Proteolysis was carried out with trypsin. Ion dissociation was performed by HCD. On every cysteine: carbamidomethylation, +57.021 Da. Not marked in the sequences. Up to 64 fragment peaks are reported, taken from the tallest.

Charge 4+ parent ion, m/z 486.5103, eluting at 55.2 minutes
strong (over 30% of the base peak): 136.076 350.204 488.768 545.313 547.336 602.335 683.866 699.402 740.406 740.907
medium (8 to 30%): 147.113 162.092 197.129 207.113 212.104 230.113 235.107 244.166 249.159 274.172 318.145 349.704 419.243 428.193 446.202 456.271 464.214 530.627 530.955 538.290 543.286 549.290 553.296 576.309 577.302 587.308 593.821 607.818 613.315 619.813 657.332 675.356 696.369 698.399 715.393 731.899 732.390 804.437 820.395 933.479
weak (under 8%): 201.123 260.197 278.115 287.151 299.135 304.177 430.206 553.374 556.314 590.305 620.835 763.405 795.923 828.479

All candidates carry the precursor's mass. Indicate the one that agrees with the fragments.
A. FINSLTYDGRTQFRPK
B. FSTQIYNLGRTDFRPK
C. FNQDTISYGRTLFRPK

B fits best.

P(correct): 0.99
Peaks accounted for:
136.076 immonium Y
147.113 y(1)
207.113 a(2)
212.104 TQ-18 internal
230.113 TQ internal
235.107 b(2)
244.166 y(2)
274.172 y(4)(2+)
278.115 YN internal
304.177 FR internal
318.145 b(3)-18
430.206 GRTD internal
446.202 b(4)-18
464.214 b(4)
488.768 y(8)(2+)
545.313 y(9)(2+)
547.336 y(4)
577.302 b(5)
593.821 y(10)-17(2+)
602.335 y(10)(2+)
675.356 y(11)-17(2+)
683.866 y(11)(2+)
731.899 y(12)-17(2+)
740.406 y(12)(2+)
740.907 y(12)(2+) M+1
763.405 y(6)
795.923 y(13)-17(2+)
804.437 y(13)(2+)